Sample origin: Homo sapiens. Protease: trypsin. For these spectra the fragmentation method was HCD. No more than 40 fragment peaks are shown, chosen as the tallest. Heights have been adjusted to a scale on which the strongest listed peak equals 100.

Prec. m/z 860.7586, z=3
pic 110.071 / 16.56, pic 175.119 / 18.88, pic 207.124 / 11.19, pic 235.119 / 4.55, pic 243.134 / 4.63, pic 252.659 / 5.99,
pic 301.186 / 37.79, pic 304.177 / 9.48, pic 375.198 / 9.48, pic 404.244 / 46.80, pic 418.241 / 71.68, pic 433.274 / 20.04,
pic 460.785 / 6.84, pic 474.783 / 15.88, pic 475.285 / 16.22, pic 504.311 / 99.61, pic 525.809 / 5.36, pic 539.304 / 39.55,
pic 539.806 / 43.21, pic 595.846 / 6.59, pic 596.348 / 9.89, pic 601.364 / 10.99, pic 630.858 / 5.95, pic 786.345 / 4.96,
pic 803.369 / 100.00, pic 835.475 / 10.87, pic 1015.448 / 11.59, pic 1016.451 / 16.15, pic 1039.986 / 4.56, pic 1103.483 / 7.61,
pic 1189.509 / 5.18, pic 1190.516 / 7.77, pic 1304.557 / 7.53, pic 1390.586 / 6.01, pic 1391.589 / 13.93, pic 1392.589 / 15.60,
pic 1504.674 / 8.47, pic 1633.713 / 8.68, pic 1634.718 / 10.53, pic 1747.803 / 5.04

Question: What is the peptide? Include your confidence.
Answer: (+304.21)-QAPPHIELSNSSPDPMAEAER
Posterior probability: 0.99

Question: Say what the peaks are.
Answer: Imm-H (110.07) | y(1) (175.12) | internal PH-CO (207.12) | internal PH (235.12) | internal IE (243.13) | y(3) (375.20) | b(5)^2 (418.24) | b(1) (433.27) | b(6)^2 (474.78) | b(6)^2 M+1 (475.29) | b(2) (504.31) | b(7)^2 (539.30) | b(7)^2 M+1 (539.81) | b(8)^2 (595.85) | b(3) (601.36) | y(7)-NH3 (786.35) | y(7) (803.37) | b(5) (835.48) | y(9) (1015.45) | y(11) (1189.51) | y(13) (1390.59)

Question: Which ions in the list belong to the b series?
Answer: b1, b2, b3, b5, b6, b7 and b8.

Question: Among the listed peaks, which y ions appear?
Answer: y1, y3, y7, y9, y11 and y13.

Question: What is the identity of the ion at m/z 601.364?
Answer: The peak at m/z 601.364 comes from b(3), that is, the first 3 residues (QAP), charge 1+.